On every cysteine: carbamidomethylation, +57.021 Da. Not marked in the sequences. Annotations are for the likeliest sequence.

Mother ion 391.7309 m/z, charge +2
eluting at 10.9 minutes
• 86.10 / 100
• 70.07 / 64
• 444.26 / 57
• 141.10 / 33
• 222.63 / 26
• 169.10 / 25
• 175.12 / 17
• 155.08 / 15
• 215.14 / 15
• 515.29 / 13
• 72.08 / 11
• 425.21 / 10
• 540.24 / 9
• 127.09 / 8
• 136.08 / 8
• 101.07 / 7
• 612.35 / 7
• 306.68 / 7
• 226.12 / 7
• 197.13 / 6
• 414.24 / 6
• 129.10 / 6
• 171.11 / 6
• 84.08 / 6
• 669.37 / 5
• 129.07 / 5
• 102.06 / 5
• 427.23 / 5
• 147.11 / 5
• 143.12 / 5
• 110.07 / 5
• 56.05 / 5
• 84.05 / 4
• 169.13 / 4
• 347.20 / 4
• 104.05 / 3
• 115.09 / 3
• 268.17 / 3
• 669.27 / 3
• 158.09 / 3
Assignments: 70.07 (P immonium), 86.10 (L/I immonium), 127.09 (int GP-CO), 141.10 (int PA-CO), 143.12 (a2), 155.08 (int GP), 158.09 (y1-NH3), 169.10 (int PA), 171.11 (b2), 175.12 (y1), 222.63 (y4^2), 226.12 (int GPA), 268.17 (b3), 306.68 (y6^2), 347.20 (y3), 427.23 (y4-NH3), 444.26 (y4), 515.29 (y5), 612.35 (y6), 669.37 (y7)
Possible peptides:
- LGPAPATR (confident)
Mods: none
Chemical formula: C34H59N11O10
Precursor mass error: +3.3 ppm
Share of listed intensity explained: 76%
Bonds covered: 6 of 7
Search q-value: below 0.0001
Protein's organism: Felis catus

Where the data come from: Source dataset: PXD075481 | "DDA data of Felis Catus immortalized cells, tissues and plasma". The sample material stems from Felis catus. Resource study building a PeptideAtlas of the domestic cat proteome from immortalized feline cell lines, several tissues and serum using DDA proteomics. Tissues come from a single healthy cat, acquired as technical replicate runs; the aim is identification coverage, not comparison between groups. The sample was digested using trypsin. Instrument used: Q Exactive HF. Fragmentation used: HCD.